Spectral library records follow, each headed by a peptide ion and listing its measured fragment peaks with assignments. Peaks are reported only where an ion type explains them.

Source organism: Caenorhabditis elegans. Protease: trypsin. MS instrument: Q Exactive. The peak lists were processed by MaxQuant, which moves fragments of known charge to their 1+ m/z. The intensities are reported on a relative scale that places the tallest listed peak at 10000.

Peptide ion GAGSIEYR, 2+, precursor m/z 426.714
145.061, 2028 [int. GS]
158.093, 555 [a3]
173.128, 1229 [int. SI-CO]
175.119, 2233 [y1]
183.113, 299 [int. SI-H2O]
186.087, 843 [b3]
201.123, 592 [int. SI]
240.134, 880 [int. GSI-H2O]
243.133, 177 [int. IE]
255.108, 734 [b4-H2O]
258.145, 746 [int. GSI]
273.120, 188 [b4]
290.658, 540 [y4²⁺]
321.156, 554 [y2-NH3]
325.166, 180 [y5-H2O²⁺]
338.183, 4385 [y2]
353.681, 1050 [y6-H2O²⁺]
449.211, 382 [y3-H2O]
467.224, 4722 [y3]
580.308, 3345 [y4]
667.341, 1791 [y5]
724.362, 10000 [y6]
Probability correct: 99%

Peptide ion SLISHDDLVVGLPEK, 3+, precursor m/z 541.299
147.112, 2542 [y1]
173.128, 4106 [a2]
201.123, 1971 [b2]
227.103, 798 [int. PE]
373.208, 10000 [y3]
543.313, 6465 [y5]
642.380, 4666 [y6]
768.353, 1018 [b7]
881.434, 4165 [b8]
980.513, 1171 [b9]
Probability correct: 99%

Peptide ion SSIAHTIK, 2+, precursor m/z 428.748
147.076, 4062 [a2]
147.112, 3040 [y1]
157.061, 222 [b2-H2O]
157.133, 300 [int. IA-CO]
173.128, 1785 [int. SI-CO]
175.071, 3121 [b2]
185.128, 189 [int. IA]
201.123, 423 [int. SI]
209.103, 668 [int. AH]
239.114, 633 [int. HT]
249.655, 183 [y4²⁺]
260.197, 1021 [y2]
270.145, 1819 [b3-H2O]
285.175, 446 [y5²⁺]
288.155, 507 [b3]
292.141, 287 [int. AHT-H2O]
310.150, 865 [int. AHT]
322.187, 269 [int. IAH]
343.232, 223 [y3-H2O]
352.199, 242 [int. HTI]
361.243, 1725 [y3]
376.227, 435 [y7-H2O²⁺]
423.235, 1308 [int. IAHT]
480.292, 750 [y4-H2O]
498.302, 2837 [y4]
551.329, 1022 [y5-H2O]
569.340, 10000 [y5]
579.286, 243 [b6-H2O]
597.294, 177 [b6]
664.411, 636 [y6-H2O]
682.424, 9081 [y6]
692.377, 228 [b7-H2O]
710.385, 158 [b7]
769.456, 4123 [y7]
856.487, 6009 [prec]
Probability correct: 99%